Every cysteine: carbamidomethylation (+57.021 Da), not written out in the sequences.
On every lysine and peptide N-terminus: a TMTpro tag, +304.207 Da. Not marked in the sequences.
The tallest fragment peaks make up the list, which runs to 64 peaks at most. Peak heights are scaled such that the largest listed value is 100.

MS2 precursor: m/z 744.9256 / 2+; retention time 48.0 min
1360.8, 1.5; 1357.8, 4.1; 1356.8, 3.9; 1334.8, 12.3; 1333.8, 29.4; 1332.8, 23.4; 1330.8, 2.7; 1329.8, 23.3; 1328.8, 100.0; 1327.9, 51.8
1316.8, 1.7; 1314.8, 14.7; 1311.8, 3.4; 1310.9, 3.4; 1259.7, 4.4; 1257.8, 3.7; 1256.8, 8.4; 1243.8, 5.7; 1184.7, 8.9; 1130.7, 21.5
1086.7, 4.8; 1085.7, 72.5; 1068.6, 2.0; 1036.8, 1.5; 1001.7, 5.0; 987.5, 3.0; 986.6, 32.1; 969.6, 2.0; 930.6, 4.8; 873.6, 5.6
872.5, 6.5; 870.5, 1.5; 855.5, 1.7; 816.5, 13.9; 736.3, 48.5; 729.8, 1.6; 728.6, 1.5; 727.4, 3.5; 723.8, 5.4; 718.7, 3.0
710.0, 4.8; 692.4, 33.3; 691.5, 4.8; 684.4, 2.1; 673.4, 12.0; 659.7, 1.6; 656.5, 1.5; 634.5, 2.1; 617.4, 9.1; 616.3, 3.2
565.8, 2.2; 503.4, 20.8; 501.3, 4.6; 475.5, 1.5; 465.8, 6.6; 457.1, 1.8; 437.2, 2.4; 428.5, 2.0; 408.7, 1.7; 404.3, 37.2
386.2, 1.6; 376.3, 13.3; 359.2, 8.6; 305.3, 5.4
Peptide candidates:
1) VVNQAGGAEIAR (prob. 99%)
Modifications: only the fixed ones; Molecular formula: C57[13C]7H110N18[15N]2O20; Theoretical neutral mass: 1487.8381 Da; Matched intensity: 47%; Backbone bonds with an ion: 10 of 11; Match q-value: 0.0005; Neutral mass: 1487.837 Da
Identified fragments:
1360.8, 1.5 (unknown); 1357.8, 4.1 (unknown); 1356.8, 3.9 (unknown); 1334.8, 12.3 (unknown); 1333.8, 29.4 (unknown); 1332.8, 23.4 (unknown); 1330.8, 2.7 (unknown); 1329.8, 23.3 (unknown); 1328.8, 100.0 (unknown); 1327.9, 51.8 (unknown)
1316.8, 1.7 (unknown); 1314.8, 14.7 (b11); 1311.8, 3.4 (unknown); 1310.9, 3.4 (unknown); 1259.7, 4.4 (unknown); 1257.8, 3.7 (unknown); 1256.8, 8.4 (unknown); 1243.8, 5.7 (b10); 1184.7, 8.9 (unknown); 1130.7, 21.5 (b9)
1086.7, 4.8 (y11 M+1); 1085.7, 72.5 (y11); 1068.6, 2.0 (y11-NH3); 1036.8, 1.5 (unknown); 1001.7, 5.0 (b8); 987.5, 3.0 (y10 M+1); 986.6, 32.1 (y10); 969.6, 2.0 (y10-NH3); 930.6, 4.8 (b7); 873.6, 5.6 (b6)
872.5, 6.5 (y9); 870.5, 1.5 (unknown); 855.5, 1.7 (unknown); 816.5, 13.9 (b5); 736.3, 48.5 (p-H2O^2); 729.8, 1.6 (unknown); 728.6, 1.5 (unknown); 727.4, 3.5 (unknown); 723.8, 5.4 (unknown); 718.7, 3.0 (unknown)
710.0, 4.8 (unknown); 692.4, 33.3 (unknown); 691.5, 4.8 (unknown); 684.4, 2.1 (unknown); 673.4, 12.0 (y7); 659.7, 1.6 (unknown); 656.5, 1.5 (unknown); 634.5, 2.1 (unknown); 617.4, 9.1 (b3); 616.3, 3.2 (y6)
565.8, 2.2 (unknown); 503.4, 20.8 (b2); 501.3, 4.6 (unknown); 475.5, 1.5 (unknown); 465.8, 6.6 (unknown); 457.1, 1.8 (unknown); 437.2, 2.4 (unknown); 428.5, 2.0 (unknown); 408.7, 1.7 (unknown); 404.3, 37.2 (b1)
386.2, 1.6 (unknown); 376.3, 13.3 (a1); 359.2, 8.6 (y3); 305.3, 5.4 (unknown)

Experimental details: The sample was sourced from Streptomyces venezuelae. The study asks how the response regulator MtrA controls development in Streptomyces venezuelae, whose deletion mutant is bald on R2YE but sporulates on MYM agar. Wild-type and mtrA deletion strains were grown on MYM or R2YE (without glucose) agar and compared by TMT-multiplexed proteomics. Experimental condition: strain: NRRL B-65442; material: mycelium from agar colonies; time: 5 days; mixed channels: wild type and mtrA deletion, each on MYM agar and R2YE agar; genome: NZ_CP018074.1. Enzyme used for proteolysis: trypsin. Spectra were recorded on Orbitrap Eclipse using CID fragmentation. Low-resolution MS/MS; allow 0.5 m/z on fragment masses.